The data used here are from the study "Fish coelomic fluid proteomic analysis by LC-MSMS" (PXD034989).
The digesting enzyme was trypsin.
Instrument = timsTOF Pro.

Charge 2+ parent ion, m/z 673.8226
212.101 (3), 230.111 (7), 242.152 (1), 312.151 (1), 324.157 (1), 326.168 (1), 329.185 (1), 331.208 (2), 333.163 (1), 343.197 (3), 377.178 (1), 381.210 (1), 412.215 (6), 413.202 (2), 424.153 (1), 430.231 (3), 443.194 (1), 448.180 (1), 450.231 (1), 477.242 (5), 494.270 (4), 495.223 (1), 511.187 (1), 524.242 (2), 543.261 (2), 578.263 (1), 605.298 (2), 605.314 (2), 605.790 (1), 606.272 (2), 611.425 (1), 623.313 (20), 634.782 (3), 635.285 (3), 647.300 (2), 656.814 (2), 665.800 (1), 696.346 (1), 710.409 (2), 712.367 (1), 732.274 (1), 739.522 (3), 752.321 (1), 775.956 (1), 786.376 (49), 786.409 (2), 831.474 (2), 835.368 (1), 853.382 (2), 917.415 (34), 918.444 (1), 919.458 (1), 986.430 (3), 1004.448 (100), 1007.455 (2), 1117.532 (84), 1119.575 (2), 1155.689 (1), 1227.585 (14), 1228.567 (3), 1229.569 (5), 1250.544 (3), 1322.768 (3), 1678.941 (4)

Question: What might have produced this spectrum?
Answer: TQLSMYEYGVR
Reliability: 0.99

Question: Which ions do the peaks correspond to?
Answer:
* 212.101 = b2-H2O
* 230.111 = b2
* 326.168 = b3-NH3
* 331.208 = y3
* 343.197 = b3
* 412.215 = b4-H2O
* 413.202 = b4-NH3
* 424.153 = int MYE
* 430.231 = b4
* 477.242 = y4-NH3
* 494.270 = y4
* 495.223 = int LSMY
* 511.187 = int SMYE
* 543.261 = b5-H2O
* 605.298 = y5-H2O
* 623.313 = y5
* 786.376 = y6
* 835.368 = b7-H2O
* 917.415 = y7
* 986.430 = y8-H2O
* 1004.448 = y8
* 1117.532 = y9
* 1227.585 = y10-H2O
* 1228.567 = y10-NH3

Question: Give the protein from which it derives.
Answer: Galectin-3-binding protein A-like (LOC113047550, A0A6P6JXY7, Carassius auratus), residues 301 to 311.

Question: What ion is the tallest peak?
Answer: At m/z 1004.448 the ion is y8, which denotes the last 8 residues (SMYEYGVR), charge 1+.